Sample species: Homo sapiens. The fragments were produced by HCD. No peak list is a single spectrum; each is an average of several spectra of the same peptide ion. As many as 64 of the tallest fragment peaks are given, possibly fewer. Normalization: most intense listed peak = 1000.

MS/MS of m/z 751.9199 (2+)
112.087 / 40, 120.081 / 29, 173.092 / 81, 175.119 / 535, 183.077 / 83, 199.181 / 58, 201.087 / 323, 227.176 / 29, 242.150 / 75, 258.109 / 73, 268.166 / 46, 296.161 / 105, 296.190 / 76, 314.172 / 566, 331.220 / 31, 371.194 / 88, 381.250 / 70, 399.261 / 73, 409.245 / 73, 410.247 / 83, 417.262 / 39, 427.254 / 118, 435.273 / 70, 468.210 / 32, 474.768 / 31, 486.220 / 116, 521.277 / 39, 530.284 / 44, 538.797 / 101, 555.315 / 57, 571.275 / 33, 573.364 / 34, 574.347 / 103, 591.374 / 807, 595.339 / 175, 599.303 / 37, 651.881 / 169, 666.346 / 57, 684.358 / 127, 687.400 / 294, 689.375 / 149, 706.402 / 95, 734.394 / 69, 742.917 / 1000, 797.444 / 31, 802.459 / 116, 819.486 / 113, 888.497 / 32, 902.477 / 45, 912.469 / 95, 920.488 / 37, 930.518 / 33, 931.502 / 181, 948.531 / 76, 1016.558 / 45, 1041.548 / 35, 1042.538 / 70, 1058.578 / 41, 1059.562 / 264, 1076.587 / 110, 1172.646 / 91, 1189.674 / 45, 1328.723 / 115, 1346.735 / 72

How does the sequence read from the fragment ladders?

The precursor sits at m/z 751.9199 with charge 2+, so the neutral mass is 1501.825 Da.

The y-ion series, read from the C-terminus, with a start of 19.018 (water plus a proton):
y1 175.119: +156.101 = R
y2 331.220: +156.101 = R
y4 591.374: +260.154 = a gap that fits F + L/I (order open)
y5 706.402: +115.028 = D
y6 819.486: +113.084 = L/I
y7 948.531: +129.045 = E
y8 1076.587: +128.056 = Q
y9 1189.674: +113.087 = L/I
Gap between the last y ion and the whole peptide (MH+): 313.16 = a stretch that the mass alone does not identify

b series from the N-terminal end, starting value H+ (1.007):
b2 201.087: +200.080 = a gap that fits A + E, or C + P (order open)
b3 314.172: +113.085 = L/I
b4 427.254: +113.082 = L/I
b5 555.315: +128.061 = Q
b6 684.358: +129.043 = E
b7 797.444: +113.086 = L/I
b8 912.469: +115.025 = D
b(n) 1328.723: +416.254 = a stretch that the mass alone does not identify
The last b ion falls 156.10 short of MH+ minus water, which corresponds to R

These singly charged ions give only part of the sequence: (200.080 Da)LLQELD(260.154 Da)RR. Each L may be isoleucine.

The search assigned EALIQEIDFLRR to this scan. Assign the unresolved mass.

200.080 Da is EA, whose residues add up to 200.080.
260.154 Da is FL, whose residues add up to 260.152.
Total: 1501.825 Da calculated, 1501.825 Da from the precursor.

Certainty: 0.99
Fragment matches:
112.087 R-NH3 immonium
120.081 F immonium
173.092 a2
175.119 y1
183.077 b2-H2O
199.181 internal LI-CO
201.087 b2
227.176 internal LI
242.150 internal IQ
258.109 internal QE
296.161 b3-H2O
314.172 b3
331.220 y2
371.194 internal IQE
399.261 a4
409.245 b4-H2O
410.247 y6++
417.262 internal FLR
427.254 b4
474.768 y7++
486.220 internal QEID
530.284 y8-NH3++
538.797 y8++
555.315 b5
573.364 y4-H2O
574.347 y4-NH3
591.374 y4
595.339 y9++
651.881 y10++
666.346 b6-H2O
684.358 b6
687.400 y11++
689.375 y5-NH3
706.402 y5
742.917 prec-H2O++
797.444 b7
802.459 y6-NH3
819.486 y6
912.469 b8
930.518 y7-H2O
931.502 y7-NH3
948.531 y7
1058.578 y8-H2O
1076.587 y8
1189.674 y9
1328.723 b11